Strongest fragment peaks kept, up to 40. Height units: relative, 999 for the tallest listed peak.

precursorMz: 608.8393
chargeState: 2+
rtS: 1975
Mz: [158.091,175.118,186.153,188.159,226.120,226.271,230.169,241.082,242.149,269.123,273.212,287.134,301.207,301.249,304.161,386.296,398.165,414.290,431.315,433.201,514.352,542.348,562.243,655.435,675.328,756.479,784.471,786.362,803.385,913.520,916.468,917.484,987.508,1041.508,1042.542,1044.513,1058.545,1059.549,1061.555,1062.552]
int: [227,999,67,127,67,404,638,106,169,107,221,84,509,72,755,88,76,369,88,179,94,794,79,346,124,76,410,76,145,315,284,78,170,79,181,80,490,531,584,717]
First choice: (+229.16)-ALQLEEER [0.99]
PTMs: a TMT 6/10/11-plex tag on the N-terminus | Elemental formula: C49[13C]4H90N13[15N]O18 | Calculated mass: 1215.6662 Da | Mass error: -1.8 ppm | Matched intensity: 65% | Bond coverage: 7 of 7 | Order taken from the database: none
Assignments:
y1	175.118
b3	542.348
y2	304.161
tag ion	230.169
b1	301.207
b5	784.471
b2	414.290
b4	655.435
b6	913.520
y7	916.468
y1-NH3	158.091
a1	273.212
b7	1042.542
y3	433.201
LQ internal	242.149
y6	803.385
y5	675.328
a3	514.352
a2	386.296
y2-NH3	287.134
y4	562.243
a5	756.479
y6-NH3	786.362

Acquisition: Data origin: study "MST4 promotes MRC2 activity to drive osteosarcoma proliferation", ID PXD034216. This sample is of Homo sapiens origin. The sample was digested using trypsin. The peptide ions were fragmented by HCD; the mass spectrometer was Orbitrap Fusion.